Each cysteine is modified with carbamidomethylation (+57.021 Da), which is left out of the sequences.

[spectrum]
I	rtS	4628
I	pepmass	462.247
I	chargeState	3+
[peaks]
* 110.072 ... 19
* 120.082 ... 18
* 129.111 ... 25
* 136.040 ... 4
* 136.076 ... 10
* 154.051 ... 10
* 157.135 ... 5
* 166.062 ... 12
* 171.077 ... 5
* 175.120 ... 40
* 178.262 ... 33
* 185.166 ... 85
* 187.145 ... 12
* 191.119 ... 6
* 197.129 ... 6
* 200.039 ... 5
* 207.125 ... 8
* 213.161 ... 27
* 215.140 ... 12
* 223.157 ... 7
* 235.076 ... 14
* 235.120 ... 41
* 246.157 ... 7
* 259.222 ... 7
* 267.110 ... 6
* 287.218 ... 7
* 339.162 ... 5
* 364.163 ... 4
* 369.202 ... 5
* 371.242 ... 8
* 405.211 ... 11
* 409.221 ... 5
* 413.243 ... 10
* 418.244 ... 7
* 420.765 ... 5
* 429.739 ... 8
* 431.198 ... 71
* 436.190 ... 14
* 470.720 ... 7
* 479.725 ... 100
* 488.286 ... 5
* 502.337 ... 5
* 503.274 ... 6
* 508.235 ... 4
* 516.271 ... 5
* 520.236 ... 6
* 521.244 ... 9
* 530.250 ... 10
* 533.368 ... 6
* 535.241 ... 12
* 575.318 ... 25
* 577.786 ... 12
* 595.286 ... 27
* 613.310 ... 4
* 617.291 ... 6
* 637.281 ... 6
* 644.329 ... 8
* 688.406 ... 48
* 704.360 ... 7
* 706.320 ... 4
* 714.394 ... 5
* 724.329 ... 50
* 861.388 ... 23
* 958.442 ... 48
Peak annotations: 175.12 -> y1 +R, 409.22 -> y3 +FS, 595.29 -> y5 +GE, 724.33 -> y6 +E, 861.39 -> y7 +H, 431.20 -> y7^2, 958.44 -> y8 +P, 479.73 -> y8^2, 530.25 -> y9^2 +T, 213.16 -> b2 +LV, 706.32 -> y6-18, 470.72 -> y8-18^2, 577.79 -> y10-18^2, 185.17 -> a2, 187.15 -> internal LT-28, 197.13 -> internal LT-18, 207.13 -> internal PH-28, 215.14 -> internal LT, 235.12 -> internal PH, 267.11 -> internal HE, 364.16 -> internal PHE, 110.07 -> imm H, 120.08 -> imm F
Ranked matches:
#1 LVLTPHEGEFSR, 99%
Molecular formula: C62H97N17O19 | Calculated monoisotopic mass: 1383.7147 Da | Backbone bonds with an ion: 8 of 11 | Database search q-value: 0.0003 | Organism: Rhizobium etli | Neutral mass: 1383.719 Da | Order not shown by the fragments: L1-V2, G8-E9, F10-S11

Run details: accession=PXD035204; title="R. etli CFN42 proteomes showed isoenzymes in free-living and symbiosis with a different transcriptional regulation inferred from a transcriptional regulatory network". This sample is of Rhizobium etli CFN 42 origin. Sample conditions: strain: CFN42; material: bacteroids from root nodules; setting: symbiosis with Phaseolus vulgaris; time: 18 days post-inoculation. Proteins were subjected to digestion with trypsin. Instrument: LTQ, HCD.